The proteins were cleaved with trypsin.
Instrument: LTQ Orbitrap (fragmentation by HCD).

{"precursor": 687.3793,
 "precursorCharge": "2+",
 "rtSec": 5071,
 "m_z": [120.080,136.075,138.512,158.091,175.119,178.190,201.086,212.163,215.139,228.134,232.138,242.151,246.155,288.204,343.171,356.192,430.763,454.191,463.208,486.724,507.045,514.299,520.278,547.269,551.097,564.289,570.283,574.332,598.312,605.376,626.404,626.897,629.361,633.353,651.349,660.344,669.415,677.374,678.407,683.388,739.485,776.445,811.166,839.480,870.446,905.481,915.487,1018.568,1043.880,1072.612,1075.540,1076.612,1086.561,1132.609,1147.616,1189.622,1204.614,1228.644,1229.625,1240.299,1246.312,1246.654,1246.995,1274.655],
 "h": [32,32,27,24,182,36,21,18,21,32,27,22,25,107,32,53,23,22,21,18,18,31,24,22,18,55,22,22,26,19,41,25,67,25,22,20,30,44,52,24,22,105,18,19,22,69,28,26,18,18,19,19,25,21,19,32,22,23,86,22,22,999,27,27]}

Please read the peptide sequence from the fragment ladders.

At charge 2+, a precursor m/z of 687.3793 gives a neutral mass of 1372.744 Da.

y series, C-terminal residue first, counted from water plus a proton (19.018):
y1 175.119: +156.101 = R
y2 246.155: +71.036 = A
y 564.289: +318.134 = an open gap
y 677.374: +113.085 = L/I
y 776.445: +99.071 = V
y 905.481: +129.036 = E
y 1018.568: +113.087 = L/I
y 1132.609: +114.041 = N
y 1189.622: +57.013 = G
y 1246.654: +57.032 = G
Last y ion to MH+: 127.10 = V with the terminal +28.03

b ions in order from the N-terminus, measured from a proton (1.007):
b 242.151: +241.144 = tentatively L/I + Q, order unknown
b 356.192: +114.041 = N
b 598.312: +242.120 = tentatively E + L/I, or K + N, or N + Q, order unknown

These steps get as far as [Dimethyl]-VGGNLEVL<318.134>AR, leaving the gaps open. Read L as L or I.

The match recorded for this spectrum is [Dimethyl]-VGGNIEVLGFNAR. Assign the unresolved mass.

GFN weighs 318.133, for the gap of 318.134.
The whole peptide comes to 1372.746 Da, against 1372.744 measured.

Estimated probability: 90%
Fragment matches:
immonium F 120.080
y1-NH3+ 158.091
y1+ 175.119
NI internal 228.134
b3+ 242.151
y2+ 246.155
y3-NH3+ 343.171
b4+ 356.192
y5-NH3+ 547.269
y5+ 564.289
b6+ 598.312
y6-NH3+ 660.344
y6+ 677.374
y7+ 776.445
y8+ 905.481
y9+ 1018.568
y10+ 1132.609
y11+ 1189.622
y12-H2O+ 1228.644
y12-NH3+ 1229.625
y12+ 1246.654